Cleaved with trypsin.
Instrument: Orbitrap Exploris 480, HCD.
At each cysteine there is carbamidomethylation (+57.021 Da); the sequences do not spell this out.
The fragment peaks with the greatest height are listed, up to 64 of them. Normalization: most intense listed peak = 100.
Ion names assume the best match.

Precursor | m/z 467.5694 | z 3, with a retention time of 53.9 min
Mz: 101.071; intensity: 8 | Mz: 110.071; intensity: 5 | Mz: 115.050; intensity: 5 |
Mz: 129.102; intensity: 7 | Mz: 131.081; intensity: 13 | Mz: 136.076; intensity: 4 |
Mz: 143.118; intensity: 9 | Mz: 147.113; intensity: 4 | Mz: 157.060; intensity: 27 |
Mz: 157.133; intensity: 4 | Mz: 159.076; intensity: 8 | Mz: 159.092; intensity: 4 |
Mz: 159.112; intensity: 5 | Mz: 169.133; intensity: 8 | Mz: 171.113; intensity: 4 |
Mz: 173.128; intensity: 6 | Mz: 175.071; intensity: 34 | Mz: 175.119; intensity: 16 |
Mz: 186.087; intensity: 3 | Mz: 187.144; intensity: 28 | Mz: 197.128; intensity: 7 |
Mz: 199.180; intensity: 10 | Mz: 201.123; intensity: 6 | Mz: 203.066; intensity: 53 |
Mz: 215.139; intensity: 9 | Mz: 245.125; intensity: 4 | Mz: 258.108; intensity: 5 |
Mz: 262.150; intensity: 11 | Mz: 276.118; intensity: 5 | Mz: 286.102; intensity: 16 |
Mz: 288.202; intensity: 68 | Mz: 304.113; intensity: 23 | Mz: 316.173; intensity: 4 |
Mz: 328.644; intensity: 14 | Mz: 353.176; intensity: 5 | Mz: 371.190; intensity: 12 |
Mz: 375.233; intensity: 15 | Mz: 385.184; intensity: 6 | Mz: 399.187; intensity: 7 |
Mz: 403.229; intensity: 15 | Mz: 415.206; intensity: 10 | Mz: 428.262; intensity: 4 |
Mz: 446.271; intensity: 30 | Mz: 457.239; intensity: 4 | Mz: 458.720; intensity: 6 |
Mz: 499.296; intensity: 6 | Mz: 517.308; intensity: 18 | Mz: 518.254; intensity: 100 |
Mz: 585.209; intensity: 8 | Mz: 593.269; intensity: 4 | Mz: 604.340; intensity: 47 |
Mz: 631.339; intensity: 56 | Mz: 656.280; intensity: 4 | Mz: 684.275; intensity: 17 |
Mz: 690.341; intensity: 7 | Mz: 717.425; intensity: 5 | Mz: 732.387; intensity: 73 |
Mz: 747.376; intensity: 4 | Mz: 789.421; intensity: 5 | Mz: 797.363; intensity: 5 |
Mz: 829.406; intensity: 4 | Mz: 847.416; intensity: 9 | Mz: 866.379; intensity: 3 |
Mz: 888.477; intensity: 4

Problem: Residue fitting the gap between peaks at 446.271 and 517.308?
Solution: The gap is 71.037, which matches alanine (A), residue mass 71.037.

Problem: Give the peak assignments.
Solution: 175.119 is y1, 262.150 is y2, 375.233 is y3, 446.271 is y4, 517.308 is y5, 604.340 is y6, 717.425 is y7, 159.076 is b2, 585.209 is b5, 684.275 is b6, 797.363 is b7, 399.187 is b7^2+, 245.125 is y2-17, 428.262 is y4-18, 499.296 is y5-18, 866.379 is b8-18, 131.081 is a2, 656.280 is a6, 110.071 is imm. H

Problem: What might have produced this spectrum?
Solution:
- TGEHCVLSAAISR, probability 99%
Probable co-eluting peptide: SDTIDDLR/2 at m/z 467.73, with 203.066 is b2, 288.202 is y2, 304.113 is b3, 403.229 is y3, 518.254 is y4, 631.339 is y5, 732.387 is y6, 847.416 is y7